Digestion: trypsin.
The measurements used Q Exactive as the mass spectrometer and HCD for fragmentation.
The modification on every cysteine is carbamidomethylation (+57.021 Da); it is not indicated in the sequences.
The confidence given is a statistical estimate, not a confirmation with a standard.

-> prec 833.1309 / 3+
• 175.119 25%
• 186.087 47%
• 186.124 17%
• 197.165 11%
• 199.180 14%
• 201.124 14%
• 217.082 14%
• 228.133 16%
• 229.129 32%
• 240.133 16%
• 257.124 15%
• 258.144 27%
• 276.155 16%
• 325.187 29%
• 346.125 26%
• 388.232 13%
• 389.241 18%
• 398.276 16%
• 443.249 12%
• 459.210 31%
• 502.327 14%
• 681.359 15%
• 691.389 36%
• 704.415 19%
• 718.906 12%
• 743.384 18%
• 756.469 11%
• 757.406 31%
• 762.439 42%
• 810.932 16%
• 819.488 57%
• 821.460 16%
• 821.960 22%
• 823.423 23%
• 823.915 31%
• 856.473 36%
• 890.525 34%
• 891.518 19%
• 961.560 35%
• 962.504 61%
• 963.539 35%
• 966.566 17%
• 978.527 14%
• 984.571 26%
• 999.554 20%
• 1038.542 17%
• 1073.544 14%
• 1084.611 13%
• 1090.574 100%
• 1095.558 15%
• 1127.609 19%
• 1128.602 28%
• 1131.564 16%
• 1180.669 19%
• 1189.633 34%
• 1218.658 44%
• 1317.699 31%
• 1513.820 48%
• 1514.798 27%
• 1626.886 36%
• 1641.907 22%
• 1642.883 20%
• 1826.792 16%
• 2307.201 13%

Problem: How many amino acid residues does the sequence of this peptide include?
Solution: Length: 23 residues.

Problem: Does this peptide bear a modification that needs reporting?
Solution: No, none to report.

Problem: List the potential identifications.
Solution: KISEEIGKVPVQVQEAAGFVVNR [very high, 99%]

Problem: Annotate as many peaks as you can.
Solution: 175.119 (y1+); 388.232 (y3+); 691.389 (y6+); 962.504 (y9+); 1090.574 (y10+); 1189.633 (y11+); 1317.699 (y12+); 1513.820 (y14+); 1128.602 (y21++); 757.406 (b7+); 443.249 (b8++); 984.571 (b9+); 704.415 (b13++); 1073.544 (y10-NH3+); 966.566 (b9-H2O+); 325.187 (int(PVQ)); 346.125 (int(SEE)); 398.276 (int(IGKV)); 459.210 (int(ISEE)); 681.359 (int(PVQVQE))

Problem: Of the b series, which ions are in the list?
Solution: b7, b8, b9 and b13.

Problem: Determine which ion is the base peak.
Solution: The peak at m/z 1090.574 is the ion y10+, which here means the last 10 residues (QEAAGFVVNR), charge 1+.

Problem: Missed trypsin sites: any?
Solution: Yes: after K1 and K8 (2 in all).